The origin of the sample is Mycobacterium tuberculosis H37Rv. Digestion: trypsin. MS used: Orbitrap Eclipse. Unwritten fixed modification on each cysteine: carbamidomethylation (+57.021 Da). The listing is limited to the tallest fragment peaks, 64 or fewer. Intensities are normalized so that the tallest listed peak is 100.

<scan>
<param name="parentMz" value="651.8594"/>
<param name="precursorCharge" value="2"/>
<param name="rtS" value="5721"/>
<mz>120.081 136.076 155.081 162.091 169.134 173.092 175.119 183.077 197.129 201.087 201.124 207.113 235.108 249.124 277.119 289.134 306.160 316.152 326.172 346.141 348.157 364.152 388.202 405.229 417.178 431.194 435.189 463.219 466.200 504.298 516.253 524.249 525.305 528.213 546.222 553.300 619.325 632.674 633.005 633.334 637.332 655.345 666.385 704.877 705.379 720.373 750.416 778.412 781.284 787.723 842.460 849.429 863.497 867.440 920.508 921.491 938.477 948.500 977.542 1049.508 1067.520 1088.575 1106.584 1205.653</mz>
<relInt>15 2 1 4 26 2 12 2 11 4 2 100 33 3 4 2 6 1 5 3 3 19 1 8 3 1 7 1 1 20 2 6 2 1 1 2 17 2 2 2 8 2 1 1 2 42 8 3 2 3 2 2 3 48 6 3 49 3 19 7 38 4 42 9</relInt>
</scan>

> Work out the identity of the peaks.
y1 +R = 175.119, y4 +SFD = 524.249, y5 +I = 637.332, y6 +L = 750.416, y7 +L = 863.497, y9 +GG = 977.542, y10 +E = 1106.584, y11 +V = 1205.653, b2 +PV = 197.129, b3 +E = 326.172, b6 +GGL = 553.300, b7 +L = 666.385, y5-H2O = 619.325, y10-H2O = 1088.575, a2 = 169.134, a6 = 525.305, int. ISFD = 463.219, imm. F = 120.081

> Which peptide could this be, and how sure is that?
PVEGGLLISFDR (0.99)

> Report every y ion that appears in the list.
y1, y4, y5, y6, y7, y9, y10 and y11.